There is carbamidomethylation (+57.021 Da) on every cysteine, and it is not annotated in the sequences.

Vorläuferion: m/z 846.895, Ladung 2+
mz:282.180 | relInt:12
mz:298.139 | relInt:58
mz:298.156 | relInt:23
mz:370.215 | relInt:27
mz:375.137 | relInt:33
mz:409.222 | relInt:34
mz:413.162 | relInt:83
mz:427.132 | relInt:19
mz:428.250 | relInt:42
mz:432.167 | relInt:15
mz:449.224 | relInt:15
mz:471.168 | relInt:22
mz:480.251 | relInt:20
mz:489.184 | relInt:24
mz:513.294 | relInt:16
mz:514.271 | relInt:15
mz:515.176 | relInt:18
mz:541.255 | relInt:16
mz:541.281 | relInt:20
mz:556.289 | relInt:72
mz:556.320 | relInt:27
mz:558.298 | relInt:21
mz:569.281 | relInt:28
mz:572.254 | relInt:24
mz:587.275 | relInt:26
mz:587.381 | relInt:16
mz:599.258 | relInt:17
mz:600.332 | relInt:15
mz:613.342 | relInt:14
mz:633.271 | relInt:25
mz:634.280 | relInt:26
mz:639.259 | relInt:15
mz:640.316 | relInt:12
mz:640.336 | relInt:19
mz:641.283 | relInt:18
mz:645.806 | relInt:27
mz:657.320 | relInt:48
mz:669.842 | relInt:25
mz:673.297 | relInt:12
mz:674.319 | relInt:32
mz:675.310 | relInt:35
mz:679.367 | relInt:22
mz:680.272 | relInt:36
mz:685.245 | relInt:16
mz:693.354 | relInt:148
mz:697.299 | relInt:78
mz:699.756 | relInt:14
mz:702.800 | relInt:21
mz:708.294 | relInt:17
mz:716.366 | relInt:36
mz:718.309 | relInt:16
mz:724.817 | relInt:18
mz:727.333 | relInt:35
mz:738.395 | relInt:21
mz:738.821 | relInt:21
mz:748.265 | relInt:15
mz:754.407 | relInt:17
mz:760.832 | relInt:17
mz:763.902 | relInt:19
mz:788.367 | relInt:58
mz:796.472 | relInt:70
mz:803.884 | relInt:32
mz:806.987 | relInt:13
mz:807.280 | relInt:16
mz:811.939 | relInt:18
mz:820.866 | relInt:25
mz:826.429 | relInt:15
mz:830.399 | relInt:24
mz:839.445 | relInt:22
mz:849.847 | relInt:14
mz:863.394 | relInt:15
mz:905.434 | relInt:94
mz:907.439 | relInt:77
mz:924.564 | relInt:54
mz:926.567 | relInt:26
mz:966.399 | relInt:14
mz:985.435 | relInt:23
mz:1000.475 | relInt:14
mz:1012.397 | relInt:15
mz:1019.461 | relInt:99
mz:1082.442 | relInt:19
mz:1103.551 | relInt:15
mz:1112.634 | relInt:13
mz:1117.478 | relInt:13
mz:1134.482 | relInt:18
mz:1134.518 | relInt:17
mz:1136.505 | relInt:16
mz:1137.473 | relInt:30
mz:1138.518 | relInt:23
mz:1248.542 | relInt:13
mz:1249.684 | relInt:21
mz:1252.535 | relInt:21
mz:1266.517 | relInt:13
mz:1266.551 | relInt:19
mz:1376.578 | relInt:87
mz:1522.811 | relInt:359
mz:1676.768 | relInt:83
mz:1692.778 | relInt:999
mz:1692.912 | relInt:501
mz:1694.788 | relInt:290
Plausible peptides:
1) SLVQMDNPDHFAYR (99%)
Calculated mass: 1691.7726 Da | Explained intensity: 38% | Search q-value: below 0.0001 | Source protein: Cytochrome P450 (CCNA_02579, A0A0H3CA52) | Species: Caulobacter vibrioides | Order not fixed by the main ion series: S1-V3, P8-D9, A12-R14
Fragment matches:
b3-H2O	282.18
y3	409.22
b4	428.25
b5-H2O	541.28
y4	556.29
y10++	633.27
b11-NH3++	634.28
b6	674.32
y5	693.35
y11++	697.30
b7	788.37
y7	905.43
y8	1019.46
y9-NH3	1117.48
y9	1134.48
b11-H2O	1266.55
y11-NH3	1376.58
p	1692.78

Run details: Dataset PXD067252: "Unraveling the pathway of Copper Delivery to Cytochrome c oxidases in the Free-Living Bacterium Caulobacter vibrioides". The sample derives from Caulobacter vibrioides NA1000. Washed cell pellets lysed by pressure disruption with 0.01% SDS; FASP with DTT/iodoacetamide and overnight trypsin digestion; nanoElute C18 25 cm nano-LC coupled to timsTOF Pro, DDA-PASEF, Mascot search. Conditions of this sample: strain: NA1000; material: whole cells. The proteins were cleaved with trypsin. The mass spectrometer was timsTOF Pro.